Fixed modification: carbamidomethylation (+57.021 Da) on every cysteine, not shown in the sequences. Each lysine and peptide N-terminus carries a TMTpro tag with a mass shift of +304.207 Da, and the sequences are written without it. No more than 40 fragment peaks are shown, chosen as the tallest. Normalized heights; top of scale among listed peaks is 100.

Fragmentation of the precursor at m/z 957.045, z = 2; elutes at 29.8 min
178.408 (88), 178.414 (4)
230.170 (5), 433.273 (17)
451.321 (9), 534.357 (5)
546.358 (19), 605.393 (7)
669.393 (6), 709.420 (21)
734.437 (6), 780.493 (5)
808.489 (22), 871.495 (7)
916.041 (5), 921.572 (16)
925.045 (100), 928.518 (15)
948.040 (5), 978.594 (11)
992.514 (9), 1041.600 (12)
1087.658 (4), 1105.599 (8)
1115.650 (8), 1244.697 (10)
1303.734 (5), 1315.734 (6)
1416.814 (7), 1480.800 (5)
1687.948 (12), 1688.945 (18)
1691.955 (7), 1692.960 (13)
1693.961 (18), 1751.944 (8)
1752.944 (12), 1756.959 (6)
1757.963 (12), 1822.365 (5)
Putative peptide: QLYVLGHEAM(ox)K
P(correct): 0.99
PTMs: oxidation on M10 | Matched intensity: 61% | Bonds covered: 10 of 10 | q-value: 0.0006 | Source protein: Ubiquitin-like modifier-activating enzyme 1 (UBA1, P22314) | Location: 58-68 | Measured neutral mass: 1912.075 Da
Peak labels: parent-CH4SO 2+ at 925.05, b4 at 808.49, b3 at 709.42, b2 at 546.36, b1 at 433.27, b5 at 921.57, y6-CH4SO at 928.52, y7-CH4SO at 1041.60, b6 at 978.59, b8 at 1244.70, y6 at 992.51, y1 at 451.32, b7 at 1115.65, y7 at 1105.60, y3-CH4SO at 605.39, y5-CH4SO at 871.50, y10-CH4SO at 1416.81, y4-CH4SO at 734.44, y3 at 669.39, b9 at 1315.73, y9-CH4SO at 1303.73, parent-H2O 2+ at 948.04, y2-CH4SO at 534.36, a4 at 780.49, a7 at 1087.66

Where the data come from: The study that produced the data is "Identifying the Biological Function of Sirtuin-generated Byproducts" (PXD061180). Sample species: Homo sapiens. Sample details: strain: HCT116; material: cell lysate; extract: soluble fraction after 48-58 °C heat gradient; multiplexed treatments: water control, O-acetyl-ADP-ribose, ADP-ribose, nicotinamide, NAD, AMP (1 mM each). The proteins had been digested by trypsin. Instrument used: Orbitrap Fusion Lumos. Fragmentation used: HCD.